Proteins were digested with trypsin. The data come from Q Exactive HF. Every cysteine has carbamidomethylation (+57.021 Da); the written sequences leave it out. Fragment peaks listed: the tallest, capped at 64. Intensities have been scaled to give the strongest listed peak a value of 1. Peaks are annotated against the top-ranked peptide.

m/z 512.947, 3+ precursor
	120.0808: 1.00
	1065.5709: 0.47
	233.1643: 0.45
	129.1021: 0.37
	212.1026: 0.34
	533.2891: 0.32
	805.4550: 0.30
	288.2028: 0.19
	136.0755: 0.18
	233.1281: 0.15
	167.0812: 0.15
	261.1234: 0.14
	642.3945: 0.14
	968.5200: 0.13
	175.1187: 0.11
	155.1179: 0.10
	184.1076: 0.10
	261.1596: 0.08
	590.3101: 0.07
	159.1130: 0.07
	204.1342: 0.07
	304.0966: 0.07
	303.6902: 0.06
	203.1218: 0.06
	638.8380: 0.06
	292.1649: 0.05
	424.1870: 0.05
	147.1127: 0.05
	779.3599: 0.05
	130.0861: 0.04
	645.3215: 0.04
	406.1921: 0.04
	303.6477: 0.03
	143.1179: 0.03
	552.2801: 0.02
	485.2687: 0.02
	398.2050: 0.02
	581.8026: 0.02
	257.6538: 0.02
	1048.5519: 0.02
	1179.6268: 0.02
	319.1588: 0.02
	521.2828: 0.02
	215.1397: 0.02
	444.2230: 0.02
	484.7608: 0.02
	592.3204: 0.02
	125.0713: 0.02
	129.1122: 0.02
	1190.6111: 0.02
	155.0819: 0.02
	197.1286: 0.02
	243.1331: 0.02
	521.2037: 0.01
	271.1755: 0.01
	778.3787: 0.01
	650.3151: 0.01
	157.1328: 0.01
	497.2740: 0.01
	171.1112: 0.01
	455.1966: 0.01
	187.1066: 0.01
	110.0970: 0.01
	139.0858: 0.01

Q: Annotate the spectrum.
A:
imm(F) 120.0808
imm(R) 129.1122
imm(Y) 136.0755
y1 175.1187
internal PN-28 184.1076
internal PN 212.1026
internal EL-28 215.1397
internal PY-28 233.1281
a2 233.1643
internal EL 243.1331
y4^2 257.6538
internal PY 261.1234
b2 261.1596
y2-17 271.1755
y2 288.2028
internal YK 292.1649
internal PYY 424.1870
y7^2 484.7608
y4-17 497.2740
y8^2 533.2891
b5-17 552.2801
y9-17^2 581.8026
y9^2 590.3101
y10^2 638.8380
y5 642.3945
internal PYYKPE 778.3787
y6 805.4550
y7 968.5200
y8-17 1048.5519
y8 1065.5709

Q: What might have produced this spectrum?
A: FLPNPYYKPELR
ID confidence: 99%